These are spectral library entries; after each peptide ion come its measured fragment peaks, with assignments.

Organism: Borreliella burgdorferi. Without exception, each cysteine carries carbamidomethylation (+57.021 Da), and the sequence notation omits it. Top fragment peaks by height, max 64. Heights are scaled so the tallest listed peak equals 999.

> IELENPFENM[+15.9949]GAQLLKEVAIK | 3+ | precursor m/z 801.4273
110.071 183
120.081 358 F immonium
129.066 94
129.102 876 y1-H2O
130.086 175 y1-NH3
136.076 596
147.113 362 y1
157.134 168
175.119 114
178.213 314
185.129 176
197.128 228
201.124 99
214.155 214
215.139 651 a2
217.082 180
217.134 163
225.124 92 b2-H2O
226.082 121
226.119 114
230.113 114
243.134 999 b2
244.093 135
245.129 98
252.109 95
260.197 289 y2
268.166 94
286.176 97
312.157 93
331.235 162 y3
356.220 129 b3
357.178 179 LEN internal
372.176 110 ELE internal
373.281 101
374.172 113 PFE internal
430.304 112 y4
464.288 206
482.298 262
496.254 108
500.309 154
525.314 153
539.308 99
542.274 251
577.373 110
595.383 322
602.319 98
613.394 228
618.276 93
642.341 94
652.388 93
655.359 121
687.443 92 y6
689.313 113
708.468 126
774.401 148
784.386 166
870.489 158 y16-CH4SO 2+
870.990 249 y16-CH4SO 2+ isotope
902.490 365 y16 2+
959.514 124 y17 2+
1041.671 104 y9
1169.727 231 y11
1366.804 101 y13-CH4SO
1416.754 96
Est. probability: 99%